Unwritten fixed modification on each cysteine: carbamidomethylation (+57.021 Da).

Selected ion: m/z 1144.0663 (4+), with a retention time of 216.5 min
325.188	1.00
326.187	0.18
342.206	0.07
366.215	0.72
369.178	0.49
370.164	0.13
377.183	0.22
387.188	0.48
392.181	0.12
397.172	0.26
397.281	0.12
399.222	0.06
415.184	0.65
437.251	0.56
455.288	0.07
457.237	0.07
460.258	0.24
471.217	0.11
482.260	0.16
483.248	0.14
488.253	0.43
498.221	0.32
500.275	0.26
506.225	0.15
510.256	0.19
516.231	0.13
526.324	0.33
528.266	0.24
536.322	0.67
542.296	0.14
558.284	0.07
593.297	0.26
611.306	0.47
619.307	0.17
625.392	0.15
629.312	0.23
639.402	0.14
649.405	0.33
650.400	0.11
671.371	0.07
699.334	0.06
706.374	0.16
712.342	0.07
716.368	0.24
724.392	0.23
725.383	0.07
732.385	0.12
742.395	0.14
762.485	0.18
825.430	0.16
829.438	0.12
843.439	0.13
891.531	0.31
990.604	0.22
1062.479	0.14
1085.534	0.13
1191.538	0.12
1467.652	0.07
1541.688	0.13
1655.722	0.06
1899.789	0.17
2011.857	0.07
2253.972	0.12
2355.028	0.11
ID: EGDIITLTNQIDENWYEGMLHGQSGFFPINYVEILVALPH
Conf.: strong
Mods: none
Molecular formula: C210H310N50O63S
Precursor mass error: +1.1 ppm
Bonds covered: 13 of 39
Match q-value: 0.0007
Source protein: SH3 domain containing GRB2 like 2, endophilin A1 (SH3GL2, A0ABI7Y6W3)
Precursor neutral mass: 4572.236 Da
Residues the ladder does not order: E1-I4, N9-Q10, I11-Y31, L38-H40
Ions assigned:
y3	366.215
y4	437.251
y5	536.322
y6	649.405
y7	762.485
y8	891.531
y9	990.604
b4	415.184
b5	528.266
b6	629.312
b7	742.395
b8	843.439
b10	1085.534
b4-H2O	397.172
b5-H2O	510.256
b6-H2O	611.306
b7-H2O	724.392
b8-H2O	825.430
a4	387.188
a5	500.275
internal PIN	325.188
internal NYV	377.183
internal YVE	392.181
internal ILVA	397.281
internal GDII	399.222
internal VEIL	455.288
internal LTNQ	457.237
internal NQID	471.217
internal PINY	488.253
internal NYVE	506.225

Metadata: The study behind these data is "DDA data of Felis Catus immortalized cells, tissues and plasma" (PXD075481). Taxon: Felis catus. The sample: material: brain tissue; health: healthy. Proteins were digested with trypsin. The mass spectrometer used was Q Exactive HF, with HCD as the fragmentation method.